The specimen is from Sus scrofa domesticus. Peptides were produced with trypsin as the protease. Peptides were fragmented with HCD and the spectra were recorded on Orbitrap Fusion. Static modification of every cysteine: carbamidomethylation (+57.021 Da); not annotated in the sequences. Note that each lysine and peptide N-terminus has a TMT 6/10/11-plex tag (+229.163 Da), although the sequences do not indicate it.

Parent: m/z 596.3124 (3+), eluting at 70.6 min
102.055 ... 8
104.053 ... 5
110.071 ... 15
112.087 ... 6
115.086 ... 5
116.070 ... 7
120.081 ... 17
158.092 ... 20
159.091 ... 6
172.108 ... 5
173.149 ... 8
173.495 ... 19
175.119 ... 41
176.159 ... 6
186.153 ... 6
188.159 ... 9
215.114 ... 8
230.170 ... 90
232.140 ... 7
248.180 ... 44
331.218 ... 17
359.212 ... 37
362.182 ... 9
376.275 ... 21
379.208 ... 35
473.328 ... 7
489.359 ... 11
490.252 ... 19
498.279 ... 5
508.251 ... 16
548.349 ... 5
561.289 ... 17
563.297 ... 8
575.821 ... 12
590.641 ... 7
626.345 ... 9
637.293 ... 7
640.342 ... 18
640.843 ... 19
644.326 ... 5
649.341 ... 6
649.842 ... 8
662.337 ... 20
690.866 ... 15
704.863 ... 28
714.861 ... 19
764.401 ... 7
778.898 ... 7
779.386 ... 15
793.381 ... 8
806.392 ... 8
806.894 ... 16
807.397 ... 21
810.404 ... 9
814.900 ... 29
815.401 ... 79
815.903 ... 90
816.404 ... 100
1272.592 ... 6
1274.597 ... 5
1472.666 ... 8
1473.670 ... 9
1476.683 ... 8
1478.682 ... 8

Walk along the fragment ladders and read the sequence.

The precursor is at m/z 596.3124, its charge is 3+, and its neutral mass is 1785.915 Da.

Starting from water plus a proton (19.018), the y series reads from the C-terminus:
y1 175.119: +156.101 = R
y2 232.140: +57.021 = G
y3 379.208: +147.068 = F
y4 508.251: +129.043 = E
y5 637.293: +129.042 = E
Whole peptide (MH+) minus the last y ion: 1149.63 = a stretch that the mass alone does not identify

Stepping through the b ions from the N-terminus, beginning from a proton (1.007):
b1 359.212: +358.205 = E with the terminal +229.16
b2 490.252: +131.040 = M
b3 561.289: +71.037 = A
b4 662.337: +101.048 = T
b5 793.381: +131.044 = M

Given the precursor mass, the b ion at 793.381 and the y ion at 637.293 break bonds that are 357.26 apart: K(+229.16)

With a calculated mass of 1785.916 Da, EMATMKEEFGR is the matched peptide.

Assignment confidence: 0.99
Assigned peaks: whole tag = 230.170 | y1 = 175.119 | b1 = 359.212 | y3 = 379.208 | b8 2+ = 704.863 | y1-NH3 = 158.092 | b4 = 662.337 | b2 = 490.252 | b7 2+ 13C = 640.843 | y10 2+ = 714.861 | b7 2+ = 640.342 | b3 = 561.289 | a1 = 331.218 | immonium F = 120.081 | y4 = 508.251 | b6 2+ = 575.821 | y3-NH3 = 362.182 | y9 2+ 13C = 649.842 | immonium E = 102.055 | b5 = 793.381 | y2-NH3 = 215.114 | y7 2+ = 563.297 | y2 = 232.140 | prec-NH3 3+ = 590.641 | y5 = 637.293 | immonium R-NH3 = 112.087 | y9 2+ = 649.341 | b4-H2O = 644.326 | immonium M = 104.053